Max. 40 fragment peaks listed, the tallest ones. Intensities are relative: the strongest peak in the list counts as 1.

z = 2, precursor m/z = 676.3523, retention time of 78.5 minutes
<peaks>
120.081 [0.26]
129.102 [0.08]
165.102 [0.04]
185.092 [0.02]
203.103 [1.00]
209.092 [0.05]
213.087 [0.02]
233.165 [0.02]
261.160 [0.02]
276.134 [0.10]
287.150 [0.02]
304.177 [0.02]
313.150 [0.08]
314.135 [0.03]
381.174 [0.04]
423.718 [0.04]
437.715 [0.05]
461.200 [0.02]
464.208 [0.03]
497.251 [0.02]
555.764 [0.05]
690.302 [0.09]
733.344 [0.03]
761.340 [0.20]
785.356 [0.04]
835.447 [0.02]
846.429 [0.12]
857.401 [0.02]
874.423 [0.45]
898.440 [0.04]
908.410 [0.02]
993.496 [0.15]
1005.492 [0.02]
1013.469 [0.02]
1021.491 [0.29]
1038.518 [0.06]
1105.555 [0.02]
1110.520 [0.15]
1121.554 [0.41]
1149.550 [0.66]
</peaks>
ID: KLPDIFQGYDR
How sure: 0.90
Alternatives: nothing close
Modified residues: none
Elemental formula: C62H94N16O18
Backbone bonds with an ion: 4 of 10
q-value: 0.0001
Measured neutral mass: 1350.690 Da
Peak annotations: 120.081 is F immonium | 555.764 is y9^2+ | 785.356 is y6 | 898.440 is y7 | 1013.469 is y8 | 1110.520 is y9

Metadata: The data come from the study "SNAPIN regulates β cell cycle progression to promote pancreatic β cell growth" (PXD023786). The sample was obtained from Mus musculus. Sample conditions: strain: Min6; material: pancreatic beta cell line cells; treatment: anti-Flag pull-down; extract: Flag immunoprecipitation eluate. Digestion protease: trypsin. Instrument and fragmentation method: Orbitrap Fusion Lumos, HCD.